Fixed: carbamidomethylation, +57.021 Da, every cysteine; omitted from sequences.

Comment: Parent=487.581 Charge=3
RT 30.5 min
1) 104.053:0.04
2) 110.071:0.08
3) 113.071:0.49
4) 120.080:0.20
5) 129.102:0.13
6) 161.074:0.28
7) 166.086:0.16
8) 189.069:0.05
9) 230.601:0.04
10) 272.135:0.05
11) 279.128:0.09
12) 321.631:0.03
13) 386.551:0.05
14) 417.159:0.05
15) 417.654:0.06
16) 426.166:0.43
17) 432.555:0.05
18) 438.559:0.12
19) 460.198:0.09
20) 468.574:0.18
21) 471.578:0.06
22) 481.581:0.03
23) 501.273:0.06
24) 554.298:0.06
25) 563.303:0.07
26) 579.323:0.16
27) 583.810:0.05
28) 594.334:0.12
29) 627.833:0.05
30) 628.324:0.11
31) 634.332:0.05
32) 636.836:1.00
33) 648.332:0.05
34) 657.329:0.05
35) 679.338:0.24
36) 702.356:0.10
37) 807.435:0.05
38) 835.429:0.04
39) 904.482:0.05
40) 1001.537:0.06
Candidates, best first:
#1 GMDRPPKLRDEF - 99%
Share of listed intensity explained: 63%
Bonds covered: 9 of 11
Taxon: Homo sapiens
Observed mass: 1459.721 Da
Assignments: 104.053 immonium M | 120.080 immonium F | 161.074 a2+ | 166.086 y1+ | 189.069 b2+ | 230.601 b4++ | 272.135 int. DR | 279.128 b5++ | 386.551 y9+++ | 460.198 b4+ | 468.574 y11+++ | 481.581 parent-H2O+++ | 501.273 y8++ | 579.323 y9++ | 583.810 b10++ | 627.833 y10-H2O++ | 628.324 y10-NH3++ | 636.836 y10++ | 648.332 b11++ | 679.338 y5+ | 702.356 y11++ | 807.435 y6+ | 904.482 y7+ | 1001.537 y8+

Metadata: Organism: Homo sapiens. The method of fragmentation was HCD.